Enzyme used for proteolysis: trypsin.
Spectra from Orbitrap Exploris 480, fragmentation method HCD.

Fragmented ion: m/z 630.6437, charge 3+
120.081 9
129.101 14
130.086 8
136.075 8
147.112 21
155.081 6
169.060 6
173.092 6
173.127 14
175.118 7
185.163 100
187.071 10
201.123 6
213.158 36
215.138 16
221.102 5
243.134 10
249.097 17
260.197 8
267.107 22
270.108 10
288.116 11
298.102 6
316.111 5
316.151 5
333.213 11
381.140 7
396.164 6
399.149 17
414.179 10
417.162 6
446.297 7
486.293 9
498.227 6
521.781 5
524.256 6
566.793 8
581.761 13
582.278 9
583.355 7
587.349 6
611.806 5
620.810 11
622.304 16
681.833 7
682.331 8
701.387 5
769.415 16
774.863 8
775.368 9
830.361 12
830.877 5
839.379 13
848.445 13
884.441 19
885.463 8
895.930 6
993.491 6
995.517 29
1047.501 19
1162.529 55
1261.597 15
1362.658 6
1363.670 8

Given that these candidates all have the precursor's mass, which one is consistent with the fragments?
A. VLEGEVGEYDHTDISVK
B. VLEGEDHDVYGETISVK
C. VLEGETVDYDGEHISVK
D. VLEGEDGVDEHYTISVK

Pick C, VLEGETVDYDGEHISVK.

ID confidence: secure
Identified fragments:
147.112 → y1
333.213 → y3
446.297 → y4
583.355 → y5
769.415 → y7
884.441 → y8
1047.501 → y9
524.256 → y9^2
1162.529 → y10
581.761 → y10^2
1261.597 → y11
1362.658 → y12
681.833 → y12^2
774.863 → y14^2
839.379 → y15^2
895.930 → y16^2
213.158 → b2
129.101 → y1-H2O
130.086 → y1-NH3
215.138 → y4-NH3^2
622.304 → y11-H2O^2
830.361 → y15-H2O^2
830.877 → y15-NH3^2
185.163 → a2
169.060 → EG-H2O internal
173.127 → TV-CO internal
187.071 → EG internal
201.123 → TV internal
243.134 → LE internal
249.097 → EH-H2O internal
267.107 → EH internal
270.108 → GET-H2O internal
288.116 → GET internal
298.102 → EGE-H2O internal
316.111 → EGE internal
316.151 → TVD internal
417.162 → EGET internal
136.075 → imm(Y)
682.331 → y12^2 iso1
775.368 → y14^2 iso1
1363.670 → y12 iso1